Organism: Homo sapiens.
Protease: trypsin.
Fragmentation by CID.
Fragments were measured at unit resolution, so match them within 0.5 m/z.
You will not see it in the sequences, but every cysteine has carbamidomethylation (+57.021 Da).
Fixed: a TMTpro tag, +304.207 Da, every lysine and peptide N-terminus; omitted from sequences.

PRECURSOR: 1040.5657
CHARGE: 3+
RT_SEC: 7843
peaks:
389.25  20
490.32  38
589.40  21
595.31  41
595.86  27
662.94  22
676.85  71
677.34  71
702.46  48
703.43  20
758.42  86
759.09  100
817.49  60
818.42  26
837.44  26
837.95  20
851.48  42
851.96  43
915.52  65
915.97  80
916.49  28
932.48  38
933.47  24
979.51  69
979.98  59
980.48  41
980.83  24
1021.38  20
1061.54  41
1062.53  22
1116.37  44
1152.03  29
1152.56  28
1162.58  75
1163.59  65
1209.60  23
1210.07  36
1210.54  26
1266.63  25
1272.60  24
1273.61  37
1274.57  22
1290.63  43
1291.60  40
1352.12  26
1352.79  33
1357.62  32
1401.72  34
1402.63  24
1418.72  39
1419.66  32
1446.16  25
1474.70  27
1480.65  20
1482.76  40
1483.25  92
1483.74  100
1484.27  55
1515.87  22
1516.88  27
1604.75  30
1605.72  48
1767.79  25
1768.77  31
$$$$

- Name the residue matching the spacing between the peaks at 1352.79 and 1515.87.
  The residue matching the gap of 163.08 is tyrosine (Y), residue mass 163.06.

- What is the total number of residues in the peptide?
  The peptide has 20 residues.

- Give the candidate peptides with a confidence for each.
  IKEPLYYWQQTEDDLTVTIR
Probability correct: 0.99

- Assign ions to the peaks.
  y3 at 389.25 | b3++ at 490.32 | y5 at 589.40 | b5++ at 595.31 | b6++ at 676.85 | y6 at 702.46 | y6 iso1 at 703.43 | b7++ at 758.42 | y7 at 817.49 | y7 iso1 at 818.42 | b8++ at 851.96 | b9++ at 915.97 | y8 at 932.48 | y8 iso1 at 933.47 | b10++ at 979.51 | y9 at 1061.54 | y9 iso1 at 1062.53 | b13++ at 1152.03 | y10 at 1162.58 | y10 iso1 at 1163.59 | b14++ at 1210.07 | b15++ at 1266.63 | y11-H2O at 1272.60 | y11 at 1290.63 | y11 iso1 at 1291.60 | y19++ at 1352.12 | b6 at 1352.79 | y12 at 1418.72 | y12 iso1 at 1419.66 | b7 at 1515.87 | y13 at 1604.75 | y14 at 1767.79 | y14 iso1 at 1768.77

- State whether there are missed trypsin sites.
  Cleavage was missed after K2, for a total of 1.